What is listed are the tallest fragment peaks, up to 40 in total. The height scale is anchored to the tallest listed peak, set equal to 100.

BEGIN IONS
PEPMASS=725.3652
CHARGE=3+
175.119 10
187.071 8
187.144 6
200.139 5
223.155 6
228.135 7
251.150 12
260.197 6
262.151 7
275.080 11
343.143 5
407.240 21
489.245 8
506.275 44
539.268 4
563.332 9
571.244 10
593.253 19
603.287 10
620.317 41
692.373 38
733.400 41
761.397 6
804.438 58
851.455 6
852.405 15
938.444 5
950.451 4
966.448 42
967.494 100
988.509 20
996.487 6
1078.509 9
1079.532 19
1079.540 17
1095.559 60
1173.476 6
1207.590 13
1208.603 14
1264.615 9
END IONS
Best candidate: HLGVVGEC[+57.0215]NIQYALNPFSR
Confidence: 99%
Modifications: carbamidomethylation on C8
Error: -0.0 ppm
Matched intensity: 81%
Backbone bonds with an ion: 14 of 18
Precursor neutral mass: 2173.074 Da
Order taken from the database: H1-L2, G3-V4, V5-G6, P16-F17
Labelled peaks: 967.494 = y8, 1095.559 = y9, 804.438 = y7, 506.275 = y4, 966.448 = b9, 733.400 = y6, 620.317 = y5, 692.373 = b7, 407.240 = b4, 1079.532 = b10, 852.405 = b8, 1208.603 = b11 iso1, 1207.590 = b11, 251.150 = b2, 275.080 = int. C[+57.0215]N, 603.287 = y5-NH3, 175.119 = y1, 563.332 = b6, 489.245 = y4-NH3, 187.071 = int. GE, 228.135 = int. NI, 262.151 = y2, 223.155 = a2, 200.139 = int. NI-CO

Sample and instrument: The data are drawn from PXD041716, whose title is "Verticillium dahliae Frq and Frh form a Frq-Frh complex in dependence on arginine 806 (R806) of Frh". Sample from Verticillium dahliae JR2. Experimental condition: strain: JR2; material: mycelium; medium: simulated xylem medium; time: 2 days; extract: GFP pull-down eluate. Proteins were proteolysed with trypsin. Acquisition was done on Q Exactive HF. Fragments with a clear isotope pattern were recalculated as singly charged ions.